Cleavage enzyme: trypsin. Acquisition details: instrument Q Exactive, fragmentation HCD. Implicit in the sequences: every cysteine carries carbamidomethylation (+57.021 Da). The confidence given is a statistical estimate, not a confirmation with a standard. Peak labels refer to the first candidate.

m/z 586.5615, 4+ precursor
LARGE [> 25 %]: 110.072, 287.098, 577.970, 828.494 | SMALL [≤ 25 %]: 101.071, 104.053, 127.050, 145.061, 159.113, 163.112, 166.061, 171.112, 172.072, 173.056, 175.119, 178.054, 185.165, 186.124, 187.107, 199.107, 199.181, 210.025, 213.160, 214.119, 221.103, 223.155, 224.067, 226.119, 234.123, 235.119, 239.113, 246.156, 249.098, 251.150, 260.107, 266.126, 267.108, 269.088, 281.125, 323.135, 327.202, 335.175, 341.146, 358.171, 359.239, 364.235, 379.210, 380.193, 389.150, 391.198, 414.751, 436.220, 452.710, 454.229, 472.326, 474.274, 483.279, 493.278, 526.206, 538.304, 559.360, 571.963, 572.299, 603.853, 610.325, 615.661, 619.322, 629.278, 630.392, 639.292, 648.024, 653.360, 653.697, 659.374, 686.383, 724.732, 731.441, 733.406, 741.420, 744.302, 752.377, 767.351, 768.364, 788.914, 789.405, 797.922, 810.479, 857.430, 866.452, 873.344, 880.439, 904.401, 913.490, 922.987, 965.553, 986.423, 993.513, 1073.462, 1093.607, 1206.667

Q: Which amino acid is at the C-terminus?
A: R = arginine.

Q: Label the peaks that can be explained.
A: y_1 +R (175.119); y_2 +A (246.156); y_3 +I (359.239); y_4 +L (472.326); y_5 +S (559.360); y_6 +A (630.392); y_7 +T (731.441); y_8 +P (828.494); y_8++ (414.751); y_9 +H (965.553); y_9++ (483.279); y_10 +Q (1093.607); y_11++ +I (603.853); y_13++ +MQ (733.406); y_14++ +E (797.922); y_15++ +H (866.452); y_15+++ (577.970); y_16++ +L (922.987); y_16+++ (615.661); y_17+++ +L (653.360); y_18+++ +V (686.383); b_2 +DG (173.056); b_3 +N (287.098); b_15++ (857.430); y_8-H2O (810.479); y_9-H2O++ (474.274); y_10-H2O++ (538.304); y_12-NH3++ (659.374); y_14-H2O++ (788.914); y_14-NH3++ (789.405); b_3-H2O (269.088); a_2 (145.061); int. PT-CO (171.112); int. GN (172.072); int. VL-CO (185.165); int. NV-CO (186.124); int. PT (199.107); int. VL (213.160); int. NV (214.119); int. LH-CO (223.155); int. HP (235.119); int. HE-CO (239.113); int. HE-H2O (249.098); int. LH (251.150); int. MQ (260.107); int. QH (266.126); int. HE (267.108); int. NVL (327.202); int. LLH (364.235); int. IQH (379.210); int. LHE (380.193); int. EMQ (389.150); int. LLHE (493.278); int. HEMQ (526.206); immonium Q (101.071); immonium M (104.053); immonium H (110.072); y_17+++ M+1 (653.697)

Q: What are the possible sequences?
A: DGNVLLHEMQIQHPTASLIAR, 99%
Probable second peptide in the scan: VSLEDMYMGK (2+, m/z 586.77): b_2 (187.107); y_3 (335.175); y_5 (629.278); y_6 (744.302); y_7 (873.344); y_9 (1073.462)